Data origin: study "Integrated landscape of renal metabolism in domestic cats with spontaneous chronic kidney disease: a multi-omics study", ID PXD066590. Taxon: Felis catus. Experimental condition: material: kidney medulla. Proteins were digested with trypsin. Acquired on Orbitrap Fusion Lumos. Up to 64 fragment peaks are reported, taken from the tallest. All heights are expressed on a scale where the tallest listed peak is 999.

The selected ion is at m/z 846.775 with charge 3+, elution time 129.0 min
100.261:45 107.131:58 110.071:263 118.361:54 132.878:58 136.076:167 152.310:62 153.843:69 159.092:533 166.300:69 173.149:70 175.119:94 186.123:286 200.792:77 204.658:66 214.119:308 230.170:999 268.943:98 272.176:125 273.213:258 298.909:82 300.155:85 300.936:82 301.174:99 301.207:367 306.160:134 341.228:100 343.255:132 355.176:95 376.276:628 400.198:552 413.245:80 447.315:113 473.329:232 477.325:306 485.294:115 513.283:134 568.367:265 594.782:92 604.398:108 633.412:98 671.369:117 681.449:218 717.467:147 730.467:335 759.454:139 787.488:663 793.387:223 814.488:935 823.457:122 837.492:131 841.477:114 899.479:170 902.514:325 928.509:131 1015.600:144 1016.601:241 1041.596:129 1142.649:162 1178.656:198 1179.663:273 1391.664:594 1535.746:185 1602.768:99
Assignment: (+229.16)-LPGAIC(+57.02)SLTC(+57.02)GGADIGTAM(+15.99)AK(+229.16) 99%
Modified residues: a TMT 6/10/11-plex tag on the N-terminus, carbamidomethylation on C6, carbamidomethylation on C10, oxidation on M19 and a TMT 6/10/11-plex tag on K21
Bond coverage: 11 of 20
Source protein: aldehyde dehydrogenase (NAD(+)) (ALDH7A1, A0ABI7ZYH5)
Location: 318-338
Organism: Felis catus
Measured neutral mass: 2537.303 Da
Residues the ladder does not order: P2-A4, C10-D14, G16-M19
Fragment assignments:
* 230.170 = whole tag
* 343.255 = b1
* 376.276 = y1
* 447.315 = y2
* 568.367 = b4
* 681.449 = b5
* 759.454 = y6-CH4SO
* 823.457 = y6
* 841.477 = b6
* 928.509 = b7
* 1041.596 = b8
* 1142.649 = b9
* 1602.768 = b14